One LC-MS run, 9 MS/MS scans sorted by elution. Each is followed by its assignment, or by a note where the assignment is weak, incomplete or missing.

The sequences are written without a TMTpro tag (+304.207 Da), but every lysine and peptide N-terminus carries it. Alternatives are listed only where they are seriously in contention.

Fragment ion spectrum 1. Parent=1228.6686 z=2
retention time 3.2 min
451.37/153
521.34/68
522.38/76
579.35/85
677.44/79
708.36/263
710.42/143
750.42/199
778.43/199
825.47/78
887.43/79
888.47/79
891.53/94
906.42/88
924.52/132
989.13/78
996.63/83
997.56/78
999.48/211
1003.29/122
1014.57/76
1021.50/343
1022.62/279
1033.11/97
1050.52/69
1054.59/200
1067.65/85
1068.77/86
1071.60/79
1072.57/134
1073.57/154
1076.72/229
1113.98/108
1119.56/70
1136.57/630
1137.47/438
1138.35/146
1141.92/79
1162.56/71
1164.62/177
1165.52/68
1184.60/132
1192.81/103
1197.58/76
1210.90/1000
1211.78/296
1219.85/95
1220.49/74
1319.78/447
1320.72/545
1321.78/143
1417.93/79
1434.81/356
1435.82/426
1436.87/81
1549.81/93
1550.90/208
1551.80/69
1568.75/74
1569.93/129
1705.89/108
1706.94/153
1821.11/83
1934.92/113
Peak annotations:
mz,ion
451.37,y1
522.38,y2
750.42,y4
887.43,y5
1319.78,y6
1434.81,y7
1549.81,y8
1033.11,y13^2
677.44,b4
778.43,b5
1569.93,b9
1706.94,b10
1934.92,b12
1417.93,y7-NH3
1119.56,b8-H2O
1219.85,prec-H2O^2
Sequences that fit: {"SGN[+0.9840]LTEDDKHNNAK": "70%", "SGNLTEDDKHNNAK selected as M+1": "20%"}
Taxon: Homo sapiens

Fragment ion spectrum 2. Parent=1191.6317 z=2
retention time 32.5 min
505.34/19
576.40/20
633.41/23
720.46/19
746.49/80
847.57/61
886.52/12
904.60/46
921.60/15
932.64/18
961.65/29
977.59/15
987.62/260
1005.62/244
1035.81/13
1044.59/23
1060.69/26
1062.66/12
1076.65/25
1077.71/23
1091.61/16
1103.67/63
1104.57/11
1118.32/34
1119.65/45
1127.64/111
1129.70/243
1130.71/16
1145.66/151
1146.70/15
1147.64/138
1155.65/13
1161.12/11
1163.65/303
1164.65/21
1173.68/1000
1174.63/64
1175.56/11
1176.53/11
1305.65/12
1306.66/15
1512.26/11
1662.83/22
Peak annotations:
mz,ion
1076.65,y8
1305.65,b10
961.65,y7-H2O
Sequences that fit: {"GATGEPEVMEPALEGTGK selected as M+1": "60%"}

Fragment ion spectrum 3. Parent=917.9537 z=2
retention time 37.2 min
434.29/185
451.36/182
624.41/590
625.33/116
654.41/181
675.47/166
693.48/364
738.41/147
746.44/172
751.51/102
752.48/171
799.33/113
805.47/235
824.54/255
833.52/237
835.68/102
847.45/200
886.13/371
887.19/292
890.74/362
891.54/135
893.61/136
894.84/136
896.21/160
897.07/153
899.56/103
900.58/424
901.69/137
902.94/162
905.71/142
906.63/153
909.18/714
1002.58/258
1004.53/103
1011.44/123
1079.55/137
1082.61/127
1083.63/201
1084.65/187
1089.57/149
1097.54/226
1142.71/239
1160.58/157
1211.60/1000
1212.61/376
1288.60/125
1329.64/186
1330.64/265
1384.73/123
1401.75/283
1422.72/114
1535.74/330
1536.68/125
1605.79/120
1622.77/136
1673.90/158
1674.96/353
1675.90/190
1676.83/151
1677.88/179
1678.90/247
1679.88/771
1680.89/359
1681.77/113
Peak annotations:
mz,ion
624.41,y6
738.41,y7
1011.44,y9
1401.75,y13
434.29,b1
654.41,b3
824.54,b5
1097.54,b7
1211.60,b8
1422.72,b10
1535.74,b11
1622.77,b12
1679.88,b13
1384.73,y13-NH3
693.48,b4-H2O
893.61,b6-H2O
1079.55,b7-H2O
1605.79,b12-NH3
909.18,prec-H2O^2
625.33,y6 M+1
1212.61,b8 M+1
1536.68,b11 M+1
1680.89,b13 M+1
Sequences that fit: {"EGYGLSWNPNLSGH": "99%"}
Molecular formula: C76[13C]7H120N20[15N]2O25
Monoisotopic mass: 1833.8971 Da
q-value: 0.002
Taxon: Homo sapiens
Specificity: one end was not made by the enzyme

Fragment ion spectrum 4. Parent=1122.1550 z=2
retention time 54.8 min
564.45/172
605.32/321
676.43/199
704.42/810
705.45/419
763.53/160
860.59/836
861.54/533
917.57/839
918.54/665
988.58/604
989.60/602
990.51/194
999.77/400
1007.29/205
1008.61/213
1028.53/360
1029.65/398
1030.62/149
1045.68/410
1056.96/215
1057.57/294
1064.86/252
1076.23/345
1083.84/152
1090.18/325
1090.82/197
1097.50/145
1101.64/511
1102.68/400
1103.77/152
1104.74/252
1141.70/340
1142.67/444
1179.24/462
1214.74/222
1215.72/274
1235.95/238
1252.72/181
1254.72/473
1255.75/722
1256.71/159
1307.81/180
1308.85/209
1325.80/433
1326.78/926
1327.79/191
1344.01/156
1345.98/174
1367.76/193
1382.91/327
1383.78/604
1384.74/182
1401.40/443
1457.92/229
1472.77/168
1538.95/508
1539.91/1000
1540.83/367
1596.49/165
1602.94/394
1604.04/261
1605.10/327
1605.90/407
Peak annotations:
mz,ion
763.53,y5
860.59,y6
917.57,y7
988.58,y8
1101.64,y9
1214.74,y10
1538.95,y13
605.32,b3
704.42,b4
1028.53,b7
1141.70,b8
1254.72,b9
1325.80,b10
1382.91,b11
1307.81,b10-H2O
1308.85,b10-NH3
676.43,a4
705.45,b4 M+1
861.54,y6 M+1
1102.68,y9 M+1
Sequences that fit: {"EGNVPNIIIAGPPGTGK selected as M+1": "80%", "EGNVPN[+0.9840]IIIAGPPGTGK": "5%"}
Taxon: Homo sapiens

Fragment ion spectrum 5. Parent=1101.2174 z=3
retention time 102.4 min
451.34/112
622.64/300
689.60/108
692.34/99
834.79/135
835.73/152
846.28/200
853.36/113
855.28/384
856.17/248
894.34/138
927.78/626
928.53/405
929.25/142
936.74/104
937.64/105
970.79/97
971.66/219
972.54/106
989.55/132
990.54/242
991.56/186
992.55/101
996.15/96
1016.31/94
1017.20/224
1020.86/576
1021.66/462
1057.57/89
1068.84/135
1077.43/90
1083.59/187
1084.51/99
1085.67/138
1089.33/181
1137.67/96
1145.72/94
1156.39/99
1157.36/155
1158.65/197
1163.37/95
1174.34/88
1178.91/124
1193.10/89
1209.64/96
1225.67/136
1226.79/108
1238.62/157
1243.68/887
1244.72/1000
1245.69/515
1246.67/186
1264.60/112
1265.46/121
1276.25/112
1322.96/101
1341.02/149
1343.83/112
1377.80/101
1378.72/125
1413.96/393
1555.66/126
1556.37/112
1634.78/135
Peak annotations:
mz,ion
990.54,y10
1243.68,y13
622.64,y13^2
1083.59,y21^2
1157.36,y22^2
692.34,b3
989.55,b6
1265.46,b8
1378.72,b9
855.28,b12^2
1225.67,y13-H2O
1020.86,b15-H2O^2
1276.25,b21-H2O^2
991.56,y10 M+1
1226.79,y13-H2O M+1
Sequences that fit: {"EEEPAEFQ[+0.9840]IDDTYSVPGVGTVVSGTTLR": "65%", "EEEPAEFQIDDTYSVPGVGTVVSGTTLR selected as M+1": "20%"}
Taxon: Homo sapiens

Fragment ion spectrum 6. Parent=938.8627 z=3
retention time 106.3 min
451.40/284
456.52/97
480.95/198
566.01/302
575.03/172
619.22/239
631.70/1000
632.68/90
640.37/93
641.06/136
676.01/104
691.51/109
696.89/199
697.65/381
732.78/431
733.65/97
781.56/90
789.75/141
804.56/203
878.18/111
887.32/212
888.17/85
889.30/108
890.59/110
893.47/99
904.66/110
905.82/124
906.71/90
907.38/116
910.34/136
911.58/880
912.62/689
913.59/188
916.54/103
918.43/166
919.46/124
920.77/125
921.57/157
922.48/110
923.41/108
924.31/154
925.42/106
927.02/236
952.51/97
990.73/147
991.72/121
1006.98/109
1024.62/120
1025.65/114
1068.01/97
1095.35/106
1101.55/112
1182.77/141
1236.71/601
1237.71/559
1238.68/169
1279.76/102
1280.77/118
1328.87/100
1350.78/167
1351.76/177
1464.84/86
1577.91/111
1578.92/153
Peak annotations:
mz,ion
451.40,y1
911.58,y5
456.52,y5^2
1024.62,y6
1236.71,y8
1351.76,y9
691.51,b4
804.56,b5
1279.76,b10
640.37,b10^2
696.89,b11^2
732.78,b12^2
1578.92,b13
952.51,b16^2
1182.77,b20^2
631.70,b10-H2O^2
1237.71,y8 M+1
Sequences that fit: {"SLSVLSSSTIIAN[+0.9840]PDIPEAYK": "35%", "SLSVLSSSTIIANPDIPEAYK selected as M+1": "15%"}

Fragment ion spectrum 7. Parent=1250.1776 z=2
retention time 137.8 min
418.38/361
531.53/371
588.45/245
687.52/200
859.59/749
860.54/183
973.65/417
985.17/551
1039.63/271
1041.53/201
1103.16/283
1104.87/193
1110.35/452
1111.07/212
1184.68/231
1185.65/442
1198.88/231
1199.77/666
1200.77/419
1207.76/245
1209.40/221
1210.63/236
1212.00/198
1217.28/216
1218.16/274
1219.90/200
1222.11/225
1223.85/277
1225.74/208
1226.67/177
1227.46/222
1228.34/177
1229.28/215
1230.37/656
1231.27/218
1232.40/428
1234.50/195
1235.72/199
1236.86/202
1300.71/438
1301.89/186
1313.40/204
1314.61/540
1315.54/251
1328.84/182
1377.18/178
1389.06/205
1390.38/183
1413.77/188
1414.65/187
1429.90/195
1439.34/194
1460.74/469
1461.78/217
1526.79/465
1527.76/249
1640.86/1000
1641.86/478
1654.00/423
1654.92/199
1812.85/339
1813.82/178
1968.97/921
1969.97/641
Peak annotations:
mz,ion
1199.77,y11
1314.61,y12
1429.90,y13
1526.79,y14
1640.86,y15
1812.85,y17
1041.53,y20^2
418.38,b1
588.45,b3
687.52,b4
1185.65,b9
1300.71,b10
1413.77,b11
859.59,y8 or b6
973.65,b7 or y9
1200.77,y11 M+1
1301.89,b10 M+1
1315.54,y12 M+1
1414.65,b11 M+1
1527.76,y14 M+1
1641.86,y15 M+1
1813.82,y17 M+1
Sequences that fit: {"LGIVGDNPDDLLNALNEGISR": "98%"}
Molecular formula: C101[13C]7H180N28[15N]2O37
Monoisotopic mass: 2498.3301 Da
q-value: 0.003
Taxon: Homo sapiens
Specificity: one end was not made by the enzyme

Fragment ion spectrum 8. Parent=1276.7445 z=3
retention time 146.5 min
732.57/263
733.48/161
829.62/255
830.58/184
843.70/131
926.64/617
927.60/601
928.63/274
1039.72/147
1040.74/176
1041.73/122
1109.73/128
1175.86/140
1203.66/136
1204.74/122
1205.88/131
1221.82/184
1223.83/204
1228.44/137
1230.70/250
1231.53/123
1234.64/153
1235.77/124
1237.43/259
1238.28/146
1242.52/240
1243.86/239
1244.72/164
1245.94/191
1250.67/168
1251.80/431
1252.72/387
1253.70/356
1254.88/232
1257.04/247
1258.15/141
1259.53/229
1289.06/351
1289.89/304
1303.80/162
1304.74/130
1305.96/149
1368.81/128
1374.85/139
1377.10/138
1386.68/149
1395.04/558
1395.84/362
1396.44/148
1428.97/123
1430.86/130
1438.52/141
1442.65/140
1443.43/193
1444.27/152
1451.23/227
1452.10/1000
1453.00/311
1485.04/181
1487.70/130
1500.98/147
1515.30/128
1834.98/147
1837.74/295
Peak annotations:
mz,ion
732.57,y4
829.62,y5
926.64,y6
1039.72,y7
1251.80,y9
1203.66,b9
1289.06,b20^2
1395.04,b22^2
733.48,y4 M+1
1204.74,b9 M+1
1252.72,y9 M+1
Sequences that fit: {"LQAAATLTEVAN[+0.9840]GIESLGVKPDLPPPPSK selected as M+1": "50%", "LQ[+0.9840]AAATLTEVANGIESLGVKPDLPPPPSK selected as M+1": "35%"}
Taxon: Homo sapiens

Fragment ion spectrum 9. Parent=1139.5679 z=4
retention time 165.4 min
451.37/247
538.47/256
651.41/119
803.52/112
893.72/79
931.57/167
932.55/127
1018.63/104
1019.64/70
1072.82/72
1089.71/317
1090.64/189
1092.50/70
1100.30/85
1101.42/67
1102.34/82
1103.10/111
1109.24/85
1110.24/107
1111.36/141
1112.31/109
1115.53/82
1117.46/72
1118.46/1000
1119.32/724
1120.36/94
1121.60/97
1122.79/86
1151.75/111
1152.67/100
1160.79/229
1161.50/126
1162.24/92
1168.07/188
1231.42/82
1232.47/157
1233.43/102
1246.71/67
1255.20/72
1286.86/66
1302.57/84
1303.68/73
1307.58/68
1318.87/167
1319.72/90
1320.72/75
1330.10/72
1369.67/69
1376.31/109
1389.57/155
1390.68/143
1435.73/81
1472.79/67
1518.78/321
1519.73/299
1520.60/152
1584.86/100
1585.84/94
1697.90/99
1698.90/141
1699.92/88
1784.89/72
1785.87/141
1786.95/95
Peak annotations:
mz,ion
451.37,y1
538.47,y2
651.41,y3
893.72,y5
1118.46,y17^2
1232.47,y19^2
1518.78,y26^2
803.52,b4
1330.10,b24^2
Sequences that fit: {"LEQQQ[+0.9840]SAGGDAEGGGDDGDEVPQIDAYELLEAVEILSK": "30%", "LEQQQSAGGDAEGGGDDGDEVPQIDAYELLEAVEILSK selected as M+1": "25%", "LEQQQSAGGDAEGGGDDGDEVPQ[+0.9840]IDAYELLEAVEILSK": "10%", "LEQQ[+0.9840]QSAGGDAEGGGDDGDEVPQIDAYELLEAVEILSK": "10%"}

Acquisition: The sample analysed here came from Homo sapiens. The sample: strain: HEK293T; material: cultured cells; extract: AHA-labelled newly synthesized proteins, streptavidin enrichment. Protease: trypsin. Recorded with CID fragmentation (instrument: Orbitrap Fusion Lumos). Fragment masses are of low resolution, good to about 0.5 m/z.